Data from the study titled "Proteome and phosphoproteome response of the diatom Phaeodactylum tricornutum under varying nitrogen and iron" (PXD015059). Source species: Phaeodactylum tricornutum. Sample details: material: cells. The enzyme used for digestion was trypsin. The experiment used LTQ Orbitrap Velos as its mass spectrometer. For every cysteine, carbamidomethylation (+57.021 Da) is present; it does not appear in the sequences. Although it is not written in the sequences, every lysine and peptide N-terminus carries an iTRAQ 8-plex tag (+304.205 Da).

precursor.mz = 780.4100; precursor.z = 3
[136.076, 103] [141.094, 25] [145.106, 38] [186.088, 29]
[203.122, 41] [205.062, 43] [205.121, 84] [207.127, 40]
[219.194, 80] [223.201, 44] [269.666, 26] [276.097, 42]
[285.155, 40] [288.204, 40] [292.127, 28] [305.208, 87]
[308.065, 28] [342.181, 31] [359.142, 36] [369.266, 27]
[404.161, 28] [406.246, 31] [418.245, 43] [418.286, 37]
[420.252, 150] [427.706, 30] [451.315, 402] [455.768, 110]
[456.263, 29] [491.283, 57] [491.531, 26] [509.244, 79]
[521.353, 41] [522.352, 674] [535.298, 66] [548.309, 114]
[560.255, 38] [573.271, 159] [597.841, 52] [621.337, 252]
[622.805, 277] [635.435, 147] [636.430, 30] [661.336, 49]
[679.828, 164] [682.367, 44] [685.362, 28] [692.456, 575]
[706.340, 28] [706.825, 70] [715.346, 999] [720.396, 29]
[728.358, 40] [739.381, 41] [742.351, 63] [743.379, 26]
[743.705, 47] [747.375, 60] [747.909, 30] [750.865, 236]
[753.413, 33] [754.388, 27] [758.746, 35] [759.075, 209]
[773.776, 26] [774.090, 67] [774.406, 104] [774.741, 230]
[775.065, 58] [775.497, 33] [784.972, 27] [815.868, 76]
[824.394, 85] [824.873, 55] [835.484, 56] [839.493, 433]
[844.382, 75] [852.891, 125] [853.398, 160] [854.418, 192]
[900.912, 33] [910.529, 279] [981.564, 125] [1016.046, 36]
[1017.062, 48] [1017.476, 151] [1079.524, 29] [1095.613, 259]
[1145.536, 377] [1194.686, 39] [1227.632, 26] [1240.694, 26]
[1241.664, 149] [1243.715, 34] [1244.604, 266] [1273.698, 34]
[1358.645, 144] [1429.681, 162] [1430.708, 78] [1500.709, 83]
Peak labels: 136.076 imm(Y), 186.088 internal NA, 205.062 internal M(ox)G, 276.097 internal AM(ox)G, 285.155 internal VNA, 292.127 internal YQ, 305.208 intact tag, 420.252 y_5^2+, 451.315 y_1, 455.768 y_6^2+, 491.283 y_7^2+, 522.352 y_2, 535.298 b_2, 548.309 y_8^2+, 597.841 y_9^2+, 635.435 y_3, 682.367 b_3, 692.456 y_4, 739.381 b_4, 759.075 prec-CH4SO^3+, 774.406 prec-H2O^3+, 774.741 prec-H2O^3+ isotope, 775.497 y_5-CH4SO, 839.493 y_5, 854.418 b_5, 910.529 y_6, 981.564 y_7, 1017.476 b_6, 1095.613 y_8, 1145.536 b_7, 1244.604 b_8, 1358.645 b_9, 1429.681 b_10, 1500.709 b_11
Ranked matches: {"TEFGDYQVNAAM(ox)GLAK": 0.99}
Mods: oxidation on M12; Molecular formula: C89[13C]14H163N25[15N]2O32S; Calculated monoisotopic mass: 2338.2089 Da; Error: -0.3 ppm; Species: Phaeodactylum tricornutum; Observed mass: 2338.208 Da